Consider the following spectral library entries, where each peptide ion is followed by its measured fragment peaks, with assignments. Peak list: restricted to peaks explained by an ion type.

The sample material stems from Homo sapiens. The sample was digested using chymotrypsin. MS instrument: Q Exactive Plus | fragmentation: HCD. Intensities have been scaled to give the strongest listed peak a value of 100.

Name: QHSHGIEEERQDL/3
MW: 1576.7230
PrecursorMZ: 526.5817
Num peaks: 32
102.06 34 imm(E)
110.07 36 imm(H)
132.10 24 y1
143.12 26 internal GI-CO
171.11 12 internal GI
225.10 17 internal HS
236.61 19 b4-H2O++
237.10 12 b4-NH3++
248.11 12 b2-H2O
249.10 21 b2-NH3
265.12 61 b5-H2O++
265.61 20 b5-NH3++
321.66 16 b6-H2O++
322.15 13 b6-NH3++
386.18 21 b7-H2O++
386.67 26 b7-NH3++
473.19 12 b4-NH3
520.58 61 precursor-H2O+++
529.23 38 b5-H2O
530.21 47 b5-NH3
531.29 20 y4
547.24 13 b5
643.30 32 b6-NH3
660.33 44 b6
715.31 43 b12-NH3++
771.36 12 b7-H2O
772.34 16 b7-NH3
789.37 71 b7
900.40 33 b8-H2O
901.39 18 b8-NH3
918.41 100 b8
1088.51 15 y9
Confidence in the match: very strong, 99%

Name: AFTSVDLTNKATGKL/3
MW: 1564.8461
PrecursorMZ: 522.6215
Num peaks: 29
120.08 100 imm(F)
132.10 23 y1
159.11 13 y3++
161.09 8 internal TS-CO
171.08 5 internal TS-H2O
186.12 12 internal GK
187.11 6 internal SV
189.09 12 internal TS
191.12 80 a2
200.14 4 internal KA
201.12 26 y4-NH3++
219.11 29 b2
229.12 17 internal DL
260.20 7 y2
302.13 6 internal SVD
317.22 6 y3
320.16 4 b3
403.18 5 internal TSVD
418.27 5 y4
489.30 7 y5
530.80 7 y10++
571.34 6 y11-H2O++
580.34 12 y11++
615.34 4 y12-NH3++
623.85 12 y12++
674.38 18 y13++
731.44 6 y7
832.49 13 y8
1060.60 13 y10
Confidence in the match: very strong, 99%

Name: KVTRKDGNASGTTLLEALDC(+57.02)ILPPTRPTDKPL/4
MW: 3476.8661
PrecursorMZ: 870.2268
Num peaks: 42
102.06 6 imm(E)
133.04 11 imm(C(cam))
215.14 6 internal TL
229.15 52 y2
357.25 9 y3
389.15 8 internal LDC(+57.02)
485.77 7 b9++
529.29 10 b10++
557.97 6 b16+++
558.31 7 b16+++ isotope
561.32 57 y10++
581.65 10 b17+++
608.32 12 b12++
617.86 9 y11++
649.84 10 b13-H2O++
657.69 7 b19+++
658.85 18 b13++
706.38 11 b14-H2O++
706.88 8 b14-NH3++
715.39 34 b14++
754.42 7 y13++
771.93 33 b15++
811.93 8 y14++
836.45 28 b16++
865.97 13 precursor-NH3++++
866.22 10 precursor-NH3++++ isotope
868.47 8 y15++
903.99 8 y16++
904.50 10 y16++ isotope
928.51 14 b18++
968.51 14 y17++
986.02 16 b19++
986.53 22 b19++ isotope
1006.57 7 y9-H2O
1024.58 13 y9
1025.05 13 y18++
1066.04 21 b20++
1121.63 100 y10
1123.61 29 y20-NH3++
1170.61 8 b22-NH3++
1179.14 23 b22++
1234.71 14 y11
Confidence in the match: very strong, 99%